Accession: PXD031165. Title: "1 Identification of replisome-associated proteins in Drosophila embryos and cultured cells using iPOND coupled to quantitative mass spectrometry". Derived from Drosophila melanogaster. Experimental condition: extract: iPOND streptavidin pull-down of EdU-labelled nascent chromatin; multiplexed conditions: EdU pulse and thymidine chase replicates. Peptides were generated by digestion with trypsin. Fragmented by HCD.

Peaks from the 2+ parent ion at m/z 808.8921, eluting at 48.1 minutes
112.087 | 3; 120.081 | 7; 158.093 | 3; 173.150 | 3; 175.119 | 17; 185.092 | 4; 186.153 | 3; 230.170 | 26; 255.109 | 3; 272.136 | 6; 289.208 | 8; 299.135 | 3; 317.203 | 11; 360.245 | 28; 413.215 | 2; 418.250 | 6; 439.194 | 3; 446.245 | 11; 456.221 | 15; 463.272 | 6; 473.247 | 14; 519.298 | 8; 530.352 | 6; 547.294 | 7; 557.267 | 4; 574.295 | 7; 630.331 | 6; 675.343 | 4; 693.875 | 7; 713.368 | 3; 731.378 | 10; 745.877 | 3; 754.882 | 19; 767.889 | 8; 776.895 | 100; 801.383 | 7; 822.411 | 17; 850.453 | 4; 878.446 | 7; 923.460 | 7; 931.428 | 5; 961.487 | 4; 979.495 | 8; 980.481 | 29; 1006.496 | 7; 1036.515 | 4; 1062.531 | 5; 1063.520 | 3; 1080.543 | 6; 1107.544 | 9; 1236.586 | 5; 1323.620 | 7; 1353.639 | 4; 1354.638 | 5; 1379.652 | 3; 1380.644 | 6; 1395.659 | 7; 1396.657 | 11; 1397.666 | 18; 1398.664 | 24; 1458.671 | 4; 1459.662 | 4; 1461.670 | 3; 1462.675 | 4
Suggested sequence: (+229.16)-SETM(+15.99)TFTTPSNR 99%
Modified residues: a TMT 6/10/11-plex tag on the N-terminus and oxidation on M4
Theoretical neutral mass: 1615.7715 Da
Mass error: -1.1 ppm
Matched intensity: 57%
Backbone bonds with an ion: 9 of 11
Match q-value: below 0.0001
From protein: Replication factor C subunit 3 (RfC38, Q7KLW6)
Location: 108-119
Order taken from the database: P9-N11
Matched peaks:
776.895,prec-CH4SO++
230.170,whole tag
822.411,y_7+
175.119,y_1+
456.221,y_4-NH3+
473.247,y_4+
446.245,b_2+
317.203,b_1+
731.378,b_5-CH4SO+
1107.544,y_10-CH4SO+
519.298,a_3+
979.495,b_7-CH4SO+
289.208,a_1+
120.081,imm(F)
878.446,b_6-CH4SO+
1006.496,y_9-CH4SO+
574.295,y_5+
923.460,y_8+
547.294,b_3+
630.331,b_4-CH4SO+
418.250,a_2+
272.136,y_2-NH3+
1080.543,b_8-CH4SO+
1236.586,y_11-CH4SO+
675.343,y_6+
557.267,y_5-NH3+
112.087,imm(R-NH3)
158.093,y_1-NH3+
299.135,int PSN